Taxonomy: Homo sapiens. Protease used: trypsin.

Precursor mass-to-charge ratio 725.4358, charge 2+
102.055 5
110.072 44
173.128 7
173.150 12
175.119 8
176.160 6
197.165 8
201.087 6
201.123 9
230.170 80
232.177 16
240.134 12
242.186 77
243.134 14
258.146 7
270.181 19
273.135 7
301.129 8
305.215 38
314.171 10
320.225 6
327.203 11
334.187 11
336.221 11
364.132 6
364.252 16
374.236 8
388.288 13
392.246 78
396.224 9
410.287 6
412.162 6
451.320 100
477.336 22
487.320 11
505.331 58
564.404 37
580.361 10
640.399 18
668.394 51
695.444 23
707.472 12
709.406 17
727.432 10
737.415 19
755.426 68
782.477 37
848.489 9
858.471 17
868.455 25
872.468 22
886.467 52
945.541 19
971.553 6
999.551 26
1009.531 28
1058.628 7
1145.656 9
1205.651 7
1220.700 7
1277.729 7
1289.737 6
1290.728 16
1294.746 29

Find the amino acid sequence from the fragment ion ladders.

The 2+ precursor at m/z 725.4358 corresponds to a neutral mass of 1448.857 Da.

The y ions, taken from the C-terminus, build up from water plus a proton (19.018):
y1 451.320: +432.302 = K(+304.21)
y2 564.404: +113.084 = L/I
y3 695.444: +131.040 = M
y4 782.477: +87.033 = S
y5 945.541: +163.064 = Y
y6 1058.628: +113.087 = L/I
Mass difference, last y ion to MH+: 391.24 = S with the terminal +304.21

b series, N-terminal residue first, counted from a proton (1.007):
b1 392.246: +391.239 = S with the terminal +304.21
b2 505.331: +113.085 = L/I
b3 668.394: +163.063 = Y
b4 755.426: +87.032 = S
b5 886.467: +131.041 = M
b6 999.551: +113.084 = L/I
The last b ion falls 432.30 short of MH+ minus water, which corresponds to K(+304.21)

The matching sequence is [TMTpro]-SLYSMIK[TMTpro], which has a calculated mass of 1448.856 Da. The steps do not tell L from I, so the letters chosen there are not shown by the ladders.

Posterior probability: 99%
Peak labels: whole tag = 305.22, a1 = 364.25, b1 = 392.25, y1 = 451.32, a2 = 477.34, b2-H2O = 487.32, b2 = 505.33, y2 = 564.40, a3 = 640.40, b3 = 668.39, y3 = 695.44, a4 = 727.43, b4-H2O = 737.42, b4 = 755.43, y4 = 782.48, a5 = 858.47, b5-H2O = 868.46, b5 = 886.47, y5 = 945.54, a6 = 971.55, b6 = 999.55, y6 = 1058.63